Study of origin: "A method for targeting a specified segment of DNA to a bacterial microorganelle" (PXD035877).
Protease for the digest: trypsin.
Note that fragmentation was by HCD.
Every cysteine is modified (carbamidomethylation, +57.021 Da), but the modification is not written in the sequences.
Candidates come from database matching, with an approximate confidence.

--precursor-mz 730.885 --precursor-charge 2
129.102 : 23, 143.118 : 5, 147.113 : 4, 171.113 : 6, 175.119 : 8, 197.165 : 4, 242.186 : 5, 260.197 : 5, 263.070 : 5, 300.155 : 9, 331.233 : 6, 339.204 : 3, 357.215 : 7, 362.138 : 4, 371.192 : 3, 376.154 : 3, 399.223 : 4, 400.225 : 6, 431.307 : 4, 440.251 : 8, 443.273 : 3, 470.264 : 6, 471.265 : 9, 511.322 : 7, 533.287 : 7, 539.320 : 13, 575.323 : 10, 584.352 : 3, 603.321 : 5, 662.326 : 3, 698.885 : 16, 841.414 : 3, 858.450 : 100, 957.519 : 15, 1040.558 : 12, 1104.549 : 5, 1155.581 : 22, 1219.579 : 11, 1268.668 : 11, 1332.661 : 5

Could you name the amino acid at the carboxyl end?
Arginine, i.e. R.

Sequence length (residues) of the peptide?
A total of 12 residues.

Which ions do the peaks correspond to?
mz,ion
175.119,y1 +R
533.287,y4 +CVV
662.326,y5 +E
858.450,y7 +PV
957.519,y8 +V
1104.549,y9 +M(ox)
1219.579,y10 +D
1332.661,y11 +L
242.186,b2 +KL
357.215,b3 +D
603.321,b5 +M(ox)V
400.225,b7 2+ +PV
841.414,y7-NH3
470.264,y8-H2O 2+
1040.558,y9-CH4SO
1155.581,y10-CH4SO
1268.668,y11-CH4SO
339.204,b3-H2O
440.251,b4-CH4SO
539.320,b5-CH4SO
575.323,a5
698.885,parent-CH4SO 2+
263.070,internal-DM(ox)
362.138,internal-DM(ox)V
376.154,internal-LDM(ox)

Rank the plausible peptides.
1. KLDM(ox)VPVECVVR | near certain, 99%